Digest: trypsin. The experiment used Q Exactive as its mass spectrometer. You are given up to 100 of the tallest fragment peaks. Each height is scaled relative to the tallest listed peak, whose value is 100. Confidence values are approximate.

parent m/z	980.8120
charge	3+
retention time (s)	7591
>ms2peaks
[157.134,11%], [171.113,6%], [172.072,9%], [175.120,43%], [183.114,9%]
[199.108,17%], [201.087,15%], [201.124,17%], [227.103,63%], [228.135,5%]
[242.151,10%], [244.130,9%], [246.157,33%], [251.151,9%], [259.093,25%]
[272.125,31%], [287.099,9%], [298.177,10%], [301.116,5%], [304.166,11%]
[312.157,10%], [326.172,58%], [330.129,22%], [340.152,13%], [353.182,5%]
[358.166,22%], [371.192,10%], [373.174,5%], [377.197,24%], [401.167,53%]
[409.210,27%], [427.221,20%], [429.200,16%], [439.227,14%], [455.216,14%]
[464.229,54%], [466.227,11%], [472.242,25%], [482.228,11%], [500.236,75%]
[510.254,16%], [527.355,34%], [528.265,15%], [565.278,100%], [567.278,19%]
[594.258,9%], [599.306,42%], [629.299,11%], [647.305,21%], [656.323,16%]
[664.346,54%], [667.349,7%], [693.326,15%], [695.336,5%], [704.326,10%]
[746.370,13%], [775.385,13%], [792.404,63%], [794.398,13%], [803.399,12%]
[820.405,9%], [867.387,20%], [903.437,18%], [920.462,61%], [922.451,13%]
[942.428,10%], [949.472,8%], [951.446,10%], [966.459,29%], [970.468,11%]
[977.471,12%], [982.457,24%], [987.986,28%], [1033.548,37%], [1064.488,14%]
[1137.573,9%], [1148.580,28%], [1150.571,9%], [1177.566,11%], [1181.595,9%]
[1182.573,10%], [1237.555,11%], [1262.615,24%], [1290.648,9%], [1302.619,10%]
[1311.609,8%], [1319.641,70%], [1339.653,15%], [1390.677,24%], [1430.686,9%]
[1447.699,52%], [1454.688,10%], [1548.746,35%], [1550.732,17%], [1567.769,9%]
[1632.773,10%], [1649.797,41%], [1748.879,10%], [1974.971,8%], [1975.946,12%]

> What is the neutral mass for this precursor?
2939.414 Da; that is (m/z − 1.00728) times 3.

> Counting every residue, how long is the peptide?
28 residues in total.

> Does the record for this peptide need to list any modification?
No, none.

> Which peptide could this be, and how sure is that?
AAEEVVFGYPEVTTGAGNDLQQVTSMAR, 0.99

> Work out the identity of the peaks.
* 565.278 = y(5)
* 500.236 = b(5)
* 1319.641 = y(12)
* 227.103 = int. PE
* 792.404 = y(7)
* 920.462 = y(8)
* 326.172 = int. PEV
* 464.229 = y(4)
* 664.346 = y(6)
* 401.167 = b(4)
* 1447.699 = y(14)
* 175.120 = y(1)
* 599.306 = b(6)
* 1649.797 = y(16)
* 1033.548 = y(9)
* 1548.746 = y(15)
* 246.157 = y(2)
* 272.125 = b(3)
* 966.459 = b(9)
* 987.986 = y(19)(2+)
* 1148.580 = y(10)
* 472.242 = a(5)
* 259.093 = int. EE
* 377.197 = y(3)
* 1262.615 = y(11)
* 1390.677 = y(13)
* 330.129 = int. AEE
* 427.221 = int. PEVT
* 903.437 = y(8)-17
* 199.108 = int. PE-28
* 201.124 = int. VT
* 1550.732 = b(15)
* 429.200 = int. AEEV
* 528.265 = int. PEVTT
* 201.087 = int. AE
* 775.385 = y(7)-17
* 746.370 = b(7)
* 803.399 = b(8)
* 304.166 = int. VFG
* 482.228 = b(5)-18
* 1748.879 = y(17)
* 1302.619 = y(12)-17
* 242.151 = int. LQ
* 1632.773 = y(16)-17
* 244.130 = a(3)
* 172.072 = int. GN
* 183.114 = int. VT-18
* 287.099 = int. GND
* 1974.971 = y(19)
* 373.174 = a(4)
* 228.135 = int. QV

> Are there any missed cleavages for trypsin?
Missed sites: 0.

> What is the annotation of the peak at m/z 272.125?
The ion b(3) accounts for m/z 272.125: the first 3 residues (AAE), charge 1+.